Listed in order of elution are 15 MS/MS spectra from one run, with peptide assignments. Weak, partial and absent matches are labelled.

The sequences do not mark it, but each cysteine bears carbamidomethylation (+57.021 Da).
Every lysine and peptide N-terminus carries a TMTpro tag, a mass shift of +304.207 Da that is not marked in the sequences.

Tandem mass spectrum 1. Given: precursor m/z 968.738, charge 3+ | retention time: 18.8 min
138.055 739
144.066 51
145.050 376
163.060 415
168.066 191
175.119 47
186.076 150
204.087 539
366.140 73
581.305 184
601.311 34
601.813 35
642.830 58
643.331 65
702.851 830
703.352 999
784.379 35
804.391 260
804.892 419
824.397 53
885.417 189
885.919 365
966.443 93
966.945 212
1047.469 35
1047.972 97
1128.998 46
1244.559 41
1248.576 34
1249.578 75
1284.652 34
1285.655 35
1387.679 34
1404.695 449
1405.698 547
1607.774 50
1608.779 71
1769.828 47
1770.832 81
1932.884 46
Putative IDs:
- SN(HexNAc2Hex8)DSGVYR | 0.90
Formula: C108[13C]7H187N15[15N]2O68
Calculated mass: 2903.1873 Da
Intensity explained: 82%
Bonds covered: 2 of 7
Fragment annotation:
138.055 → ox HexNAc fragment
144.066 → ox HexNAc fragment
168.066 → ox HexNAc-2H2O
175.119 → y(1)
186.076 → ox HexNAc-H2O
204.087 → ox HexNAc
366.140 → ox HexHexNAc
581.305 → y(5)
601.311 → Y0²⁺
601.813 → Y0²⁺+i
702.851 → Y1²⁺
703.352 → Y1²⁺+i
804.391 → Y2²⁺
804.892 → Y2²⁺+i
885.417 → Y3²⁺
885.919 → Y3²⁺+i
966.443 → Y4²⁺
966.945 → Y4²⁺+i
1047.469 → Y5²⁺
1404.695 → Y1
1405.698 → Y1+i
1607.774 → Y2
1608.779 → Y2+i
1769.828 → Y3
1770.832 → Y3+i

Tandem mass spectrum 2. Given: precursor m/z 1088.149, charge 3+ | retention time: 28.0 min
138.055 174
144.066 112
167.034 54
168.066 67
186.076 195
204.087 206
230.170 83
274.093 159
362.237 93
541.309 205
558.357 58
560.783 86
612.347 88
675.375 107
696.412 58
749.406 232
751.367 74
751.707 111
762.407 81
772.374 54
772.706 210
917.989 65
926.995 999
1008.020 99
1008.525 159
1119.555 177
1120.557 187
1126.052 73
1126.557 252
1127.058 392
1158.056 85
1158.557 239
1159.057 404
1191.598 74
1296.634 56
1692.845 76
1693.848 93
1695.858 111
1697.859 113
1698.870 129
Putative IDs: none found

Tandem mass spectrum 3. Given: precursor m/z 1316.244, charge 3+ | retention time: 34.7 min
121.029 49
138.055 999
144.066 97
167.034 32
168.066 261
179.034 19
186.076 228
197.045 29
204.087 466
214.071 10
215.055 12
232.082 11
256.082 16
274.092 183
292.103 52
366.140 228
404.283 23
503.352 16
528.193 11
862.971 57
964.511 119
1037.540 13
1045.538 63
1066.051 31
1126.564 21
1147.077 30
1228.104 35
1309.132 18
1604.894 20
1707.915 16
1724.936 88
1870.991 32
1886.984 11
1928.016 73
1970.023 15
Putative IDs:
- VVAEN(HexNAc5Hex6Fuc1NeuAc1)ITQTSR | 0.90
Formula: C151[13C]7H265N23[15N]2O89
Calculated mass: 3945.7154 Da
Intensity explained: 90%
Bonds covered: 2 of 10
Fragment annotation:
138.055 → ox HexNAc fragment
144.066 → ox HexNAc fragment
168.066 → ox HexNAc-2H2O
186.076 → ox HexNAc-H2O
204.087 → ox HexNAc
274.092 → ox NeuAc-H2O
292.103 → ox NeuAc
366.140 → ox HexHexNAc
404.283 → b(1)
503.352 → b(2)
528.193 → ox Hex2HexNAc
862.971 → Y1²⁺
964.511 → Y2²⁺
1037.540 → Y2+Fuc²⁺
1045.538 → Y3²⁺
1126.564 → Y4²⁺
1724.936 → Y1
1870.991 → Y1+Fuc
1928.016 → Y2

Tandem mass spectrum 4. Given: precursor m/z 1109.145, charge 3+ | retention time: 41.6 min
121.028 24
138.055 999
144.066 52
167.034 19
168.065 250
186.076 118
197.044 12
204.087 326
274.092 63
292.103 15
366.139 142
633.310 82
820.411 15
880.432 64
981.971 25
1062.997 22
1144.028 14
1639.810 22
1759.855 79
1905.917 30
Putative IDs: none found

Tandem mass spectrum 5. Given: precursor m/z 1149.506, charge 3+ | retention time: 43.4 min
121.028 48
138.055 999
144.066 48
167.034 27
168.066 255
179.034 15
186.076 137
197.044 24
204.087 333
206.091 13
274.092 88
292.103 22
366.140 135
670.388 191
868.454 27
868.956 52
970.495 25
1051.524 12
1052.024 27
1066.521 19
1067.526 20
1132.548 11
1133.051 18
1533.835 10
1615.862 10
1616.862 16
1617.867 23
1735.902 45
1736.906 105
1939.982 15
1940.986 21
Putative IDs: unassigned

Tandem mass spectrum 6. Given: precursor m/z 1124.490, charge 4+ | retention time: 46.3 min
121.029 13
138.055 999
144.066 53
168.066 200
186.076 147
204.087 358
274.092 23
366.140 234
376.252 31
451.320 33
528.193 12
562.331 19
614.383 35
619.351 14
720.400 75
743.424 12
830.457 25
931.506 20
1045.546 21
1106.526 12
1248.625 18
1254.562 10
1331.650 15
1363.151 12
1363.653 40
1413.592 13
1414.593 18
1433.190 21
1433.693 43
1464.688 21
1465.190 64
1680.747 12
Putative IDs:
- AWGTPCEM(ox)CPAVNTSEYK with an N-glycan of about 1769 Da, composition not settled, taking the precursor as the M+1 isotope peak | 0.90
Fragment annotation:
138.055 → ox HexNAc fragment
144.066 → ox HexNAc fragment
168.066 → ox HexNAc-2H2O
186.076 → ox HexNAc-H2O
204.087 → ox HexNAc
366.140 → ox HexHexNAc
376.252 → b(1)
451.320 → y(1)
528.193 → ox Hex2HexNAc
562.331 → b(2)
614.383 → y(2)
619.351 → b(3)
720.400 → b(4)
743.424 → y(3)
830.457 → y(4)
931.506 → y(5)
1045.546 → y(6)
1106.526 → b(7)
1363.151 → Y0²⁺
1413.592 → b(9)
1414.593 → b(9)+i
1464.688 → Y1²⁺
1465.190 → Y1²⁺+i
1680.747 → b(12)

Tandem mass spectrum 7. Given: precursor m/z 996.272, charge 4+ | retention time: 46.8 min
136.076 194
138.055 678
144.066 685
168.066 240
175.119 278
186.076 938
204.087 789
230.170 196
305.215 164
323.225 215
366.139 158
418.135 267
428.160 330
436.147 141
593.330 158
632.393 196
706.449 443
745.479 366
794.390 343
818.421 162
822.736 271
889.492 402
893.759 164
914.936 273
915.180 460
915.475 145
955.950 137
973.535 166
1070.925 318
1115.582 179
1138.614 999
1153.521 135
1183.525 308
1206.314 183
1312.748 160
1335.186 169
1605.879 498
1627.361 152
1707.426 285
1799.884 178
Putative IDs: unknown

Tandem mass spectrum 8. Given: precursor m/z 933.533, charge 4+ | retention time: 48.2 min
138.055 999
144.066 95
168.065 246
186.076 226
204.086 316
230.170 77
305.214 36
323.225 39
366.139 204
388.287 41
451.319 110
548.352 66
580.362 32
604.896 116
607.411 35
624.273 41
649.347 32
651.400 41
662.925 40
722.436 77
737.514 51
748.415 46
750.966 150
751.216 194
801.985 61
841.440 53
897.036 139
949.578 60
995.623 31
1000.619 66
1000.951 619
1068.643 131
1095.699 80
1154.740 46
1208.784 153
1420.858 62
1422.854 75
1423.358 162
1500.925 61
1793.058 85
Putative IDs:
- KSATVIPEIEGIKAEAK + O-linked sugar of composition HexNAc2Hex2 (+730.264 Da) (site open) | 0.90
Fragment annotation:
138.055 → ox HexNAc fragment
144.066 → ox HexNAc fragment
168.065 → ox HexNAc-2H2O
186.076 → ox HexNAc-H2O
204.086 → ox HexNAc
305.214 → tag ion
366.139 → ox HexHexNAc
451.319 → y(1)
548.352 → b(5)²⁺
604.896 → b(6)²⁺
651.400 → y(3)
662.925 → y(7)²⁺
722.436 → y(4)
737.514 → b(1)
750.966 → Y0⁴⁺
751.216 → Y0⁴⁺+i
897.036 → y(11)²⁺
1000.951 → Y0³⁺
1068.643 → Y1³⁺
1095.699 → b(5)
1154.740 → y(5)
1208.784 → b(6)
1500.925 → Y0²⁺
1793.058 → y(11)

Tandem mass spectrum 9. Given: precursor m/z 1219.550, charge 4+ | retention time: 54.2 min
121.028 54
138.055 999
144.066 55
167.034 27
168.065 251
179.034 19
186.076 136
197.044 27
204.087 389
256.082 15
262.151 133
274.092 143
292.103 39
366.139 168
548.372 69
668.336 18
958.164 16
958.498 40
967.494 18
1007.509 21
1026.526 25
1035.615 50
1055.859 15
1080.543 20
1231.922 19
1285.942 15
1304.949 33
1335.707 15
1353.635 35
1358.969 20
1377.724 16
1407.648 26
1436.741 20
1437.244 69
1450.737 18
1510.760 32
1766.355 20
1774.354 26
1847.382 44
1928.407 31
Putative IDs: unidentified

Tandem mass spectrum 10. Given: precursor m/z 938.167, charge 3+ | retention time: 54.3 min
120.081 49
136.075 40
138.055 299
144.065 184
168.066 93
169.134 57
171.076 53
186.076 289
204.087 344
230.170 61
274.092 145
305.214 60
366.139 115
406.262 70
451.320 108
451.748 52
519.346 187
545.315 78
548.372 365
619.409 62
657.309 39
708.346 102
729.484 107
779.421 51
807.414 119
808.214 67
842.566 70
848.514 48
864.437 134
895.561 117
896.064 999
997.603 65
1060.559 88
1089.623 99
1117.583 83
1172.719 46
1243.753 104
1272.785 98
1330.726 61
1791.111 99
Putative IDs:
- TLPILTTQAPK + O-linked sugar of composition HexNAc2Hex2NeuAc1 (+1021.360 Da) (site open) | 0.90
Fragment annotation:
138.055 → ox HexNAc fragment
144.065 → ox HexNAc fragment
168.066 → ox HexNAc-2H2O
186.076 → ox HexNAc-H2O
204.087 → ox HexNAc
274.092 → ox NeuAc-H2O
305.214 → tag ion
366.139 → ox HexHexNAc
406.262 → b(1)
451.320 → y(1)
519.346 → b(2)
548.372 → y(2)
619.409 → y(3)
729.484 → b(4)
842.566 → b(5)
848.514 → y(5)
896.064 → Y0²⁺
997.603 → Y1²⁺
1172.719 → b(8)
1243.753 → b(9)
1272.785 → y(9)
1791.111 → Y0

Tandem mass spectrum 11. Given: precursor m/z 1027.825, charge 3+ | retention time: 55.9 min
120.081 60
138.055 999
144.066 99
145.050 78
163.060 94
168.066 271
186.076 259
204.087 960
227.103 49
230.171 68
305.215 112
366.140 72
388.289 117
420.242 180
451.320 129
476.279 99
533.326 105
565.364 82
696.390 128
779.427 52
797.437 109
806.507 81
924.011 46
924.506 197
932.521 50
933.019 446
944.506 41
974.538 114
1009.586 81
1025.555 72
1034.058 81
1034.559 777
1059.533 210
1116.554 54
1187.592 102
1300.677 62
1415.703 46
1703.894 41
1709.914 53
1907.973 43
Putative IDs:
- DIYTFDGALN(HexNAc2Hex5)K | 0.90
Formula: C119[13C]14H211N17[15N]4O60
Calculated mass: 3080.4456 Da
Intensity explained: 80%
Bonds covered: 10 of 10
Fragment annotation:
120.081 → imm(F)
138.055 → ox HexNAc fragment
144.066 → ox HexNAc fragment
168.066 → ox HexNAc-2H2O
186.076 → ox HexNAc-H2O
204.087 → ox HexNAc
305.215 → tag ion
366.140 → ox HexHexNAc
420.242 → b(1)
451.320 → y(1)
533.326 → b(2)
565.364 → y(2)
696.390 → b(3)
779.427 → b(4)-H2O
797.437 → b(4)
806.507 → y(5)
933.019 → Y0²⁺
944.506 → b(5)
1034.559 → Y1²⁺
1059.533 → b(6)
1116.554 → b(7)
1187.592 → b(8)
1300.677 → b(9)

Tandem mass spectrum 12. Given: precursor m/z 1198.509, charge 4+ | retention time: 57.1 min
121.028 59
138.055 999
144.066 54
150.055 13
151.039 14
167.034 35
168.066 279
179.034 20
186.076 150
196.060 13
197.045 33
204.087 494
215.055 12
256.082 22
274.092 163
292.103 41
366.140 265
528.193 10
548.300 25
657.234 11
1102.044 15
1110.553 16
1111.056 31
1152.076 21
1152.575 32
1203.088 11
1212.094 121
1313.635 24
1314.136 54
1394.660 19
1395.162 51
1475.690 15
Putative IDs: no confident match

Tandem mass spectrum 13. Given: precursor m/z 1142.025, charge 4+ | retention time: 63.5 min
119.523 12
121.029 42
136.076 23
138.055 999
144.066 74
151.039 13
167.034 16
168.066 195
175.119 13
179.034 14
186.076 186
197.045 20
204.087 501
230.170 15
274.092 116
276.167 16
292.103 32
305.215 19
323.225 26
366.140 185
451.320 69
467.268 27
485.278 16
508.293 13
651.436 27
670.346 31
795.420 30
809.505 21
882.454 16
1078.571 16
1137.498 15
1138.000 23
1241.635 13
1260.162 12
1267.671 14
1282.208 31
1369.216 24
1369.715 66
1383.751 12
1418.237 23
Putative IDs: unidentified

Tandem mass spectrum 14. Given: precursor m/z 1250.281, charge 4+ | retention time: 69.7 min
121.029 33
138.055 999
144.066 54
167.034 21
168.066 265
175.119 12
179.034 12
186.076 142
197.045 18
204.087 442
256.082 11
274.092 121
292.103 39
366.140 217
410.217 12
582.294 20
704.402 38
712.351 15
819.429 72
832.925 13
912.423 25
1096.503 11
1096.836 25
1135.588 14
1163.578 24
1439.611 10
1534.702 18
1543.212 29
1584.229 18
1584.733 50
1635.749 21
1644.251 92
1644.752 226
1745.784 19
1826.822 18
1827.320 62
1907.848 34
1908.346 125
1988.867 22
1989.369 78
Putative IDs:
- GRADDCALPYLGAICYCDLFCN(HexNAc4Hex5NeuAc1)R | 0.90
Formula: C198[13C]7H322N40[15N]2O93S4
Calculated mass: 4997.0817 Da
Intensity explained: 92%
Bonds covered: 6 of 22
Fragment annotation:
138.055 → ox HexNAc fragment
144.066 → ox HexNAc fragment
168.066 → ox HexNAc-2H2O
175.119 → y(1)
186.076 → ox HexNAc-H2O
204.087 → ox HexNAc
274.092 → ox NeuAc-H2O
292.103 → ox NeuAc
366.140 → ox HexHexNAc
410.217 → b(5)²⁺
582.294 → b(8)²⁺
704.402 → b(4)
712.351 → b(10)²⁺
819.429 → b(5)
832.925 → b(13)²⁺
1096.503 → Y1³⁺
1096.836 → Y1³⁺+i
1135.588 → a(8)
1163.578 → b(8)
1644.251 → Y1²⁺
1644.752 → Y1²⁺+i
1745.784 → Y2²⁺
1826.822 → Y3²⁺
1827.320 → Y3²⁺+i
1907.848 → Y4²⁺
1908.346 → Y4²⁺+i
1988.867 → Y5²⁺
1989.369 → Y5²⁺+i

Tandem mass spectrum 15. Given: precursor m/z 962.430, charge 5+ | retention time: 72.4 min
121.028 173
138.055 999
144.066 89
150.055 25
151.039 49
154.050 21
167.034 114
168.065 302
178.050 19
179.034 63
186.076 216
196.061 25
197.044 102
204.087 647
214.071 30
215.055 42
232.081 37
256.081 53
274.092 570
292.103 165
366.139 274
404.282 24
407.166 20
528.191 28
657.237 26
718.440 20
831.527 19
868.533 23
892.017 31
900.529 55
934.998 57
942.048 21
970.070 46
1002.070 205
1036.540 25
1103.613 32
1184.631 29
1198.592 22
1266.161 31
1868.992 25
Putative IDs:
- VINSLSM(ox)GINK carrying about 3008 Da of N-glycan of unsettled composition | 0.90
Fragment annotation:
138.055 → ox HexNAc fragment
144.066 → ox HexNAc fragment
168.065 → ox HexNAc-2H2O
186.076 → ox HexNAc-H2O
204.087 → ox HexNAc
274.092 → ox NeuAc-H2O
292.103 → ox NeuAc
366.139 → ox HexHexNAc
404.282 → b(1)
528.191 → ox Hex2HexNAc
657.237 → ox HexHexNAcNeuAc
718.440 → b(4)
831.527 → b(5)
900.529 → Y0²⁺
1002.070 → Y1²⁺
1103.613 → Y2²⁺
1184.631 → Y3²⁺

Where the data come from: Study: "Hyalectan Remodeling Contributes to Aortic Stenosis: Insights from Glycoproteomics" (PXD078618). The material is from Homo sapiens. Glycoproteomic profiling of human aortic valve leaflets to study extracellular matrix and proteoglycan (hyalectan) remodeling in calcific aortic valve disease. Control valves from transplant donors were compared with noncalcified and calcified regions of diseased valves, multiplexed by TMTpro labelling with a pooled reference channel. Sample conditions: material: aortic valve leaflet; extract: guanidine HCl extract, glycopeptide enriched (HILIC-Z); multiplexed groups: control valve, noncalcified and calcified regions of diseased valve, pooled reference. The digesting enzyme was trypsin. Fragmentation by HCD; spectra measured on Orbitrap Ascend.